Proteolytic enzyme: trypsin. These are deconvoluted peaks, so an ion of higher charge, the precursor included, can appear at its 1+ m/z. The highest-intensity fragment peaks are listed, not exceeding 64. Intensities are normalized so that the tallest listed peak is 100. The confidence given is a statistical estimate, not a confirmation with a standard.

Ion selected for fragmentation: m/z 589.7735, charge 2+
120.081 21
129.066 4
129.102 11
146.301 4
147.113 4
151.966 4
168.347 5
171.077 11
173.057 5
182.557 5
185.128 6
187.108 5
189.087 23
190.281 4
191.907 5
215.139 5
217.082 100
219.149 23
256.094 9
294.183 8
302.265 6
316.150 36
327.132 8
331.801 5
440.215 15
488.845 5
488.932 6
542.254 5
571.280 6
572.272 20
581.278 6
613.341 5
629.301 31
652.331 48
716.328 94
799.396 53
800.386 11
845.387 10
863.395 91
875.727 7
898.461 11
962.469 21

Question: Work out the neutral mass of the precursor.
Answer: Applying (m/z − 1.00728) × 2 yields 1177.532 Da.

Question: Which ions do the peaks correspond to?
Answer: 120.081 imm. F, 129.102 y1-H2O, 147.113 y1, 189.087 a2, 217.082 b2, 294.183 y2, 316.150 b3, 629.301 y5, 652.331 y6-CH4SO, 716.328 y6, 799.396 y7-CH4SO, 845.387 y7-H2O, 863.395 y7, 898.461 y8-CH4SO, 962.469 y8

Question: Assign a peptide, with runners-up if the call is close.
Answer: TDVFSSTM(ox)FK (confidence 99%)

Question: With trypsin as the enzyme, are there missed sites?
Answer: Missed sites: 0.